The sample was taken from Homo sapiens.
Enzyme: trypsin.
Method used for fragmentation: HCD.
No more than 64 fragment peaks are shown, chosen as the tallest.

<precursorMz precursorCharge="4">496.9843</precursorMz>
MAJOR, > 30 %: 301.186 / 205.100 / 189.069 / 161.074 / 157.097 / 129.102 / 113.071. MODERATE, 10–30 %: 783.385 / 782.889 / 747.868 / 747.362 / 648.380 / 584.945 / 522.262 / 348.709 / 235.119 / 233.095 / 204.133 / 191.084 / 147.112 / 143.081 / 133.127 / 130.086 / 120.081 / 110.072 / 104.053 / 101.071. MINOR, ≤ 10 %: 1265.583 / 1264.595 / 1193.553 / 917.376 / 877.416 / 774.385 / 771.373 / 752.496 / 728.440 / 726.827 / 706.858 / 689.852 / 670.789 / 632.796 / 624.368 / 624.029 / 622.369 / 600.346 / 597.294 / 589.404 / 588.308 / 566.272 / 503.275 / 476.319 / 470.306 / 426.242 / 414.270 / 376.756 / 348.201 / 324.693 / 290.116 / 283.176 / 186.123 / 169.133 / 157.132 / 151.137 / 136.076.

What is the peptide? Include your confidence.
TMGMADGKHC[+57.0215]TFPHLPGK
Conf.: confident

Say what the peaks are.
147.11,y1
204.13,y2
301.19,y3
414.27,y4
648.38,y6
324.69,y6^2
597.29,y10^2
689.85,y12^2
747.36,y13^2
782.89,y14^2
522.26,y14^3
584.95,y16^3
233.10,b2
290.12,b3
129.10,y1-18
130.09,y1-17
186.12,y2-18
283.18,y3-18
205.10,a2
161.07,internal-MG-28
189.07,internal-MG
235.12,internal-PH
348.20,internal-PHL
104.05,immonium M
110.07,immonium H
120.08,immonium F
747.87,y13^2 isotope
783.39,y14^2 isotope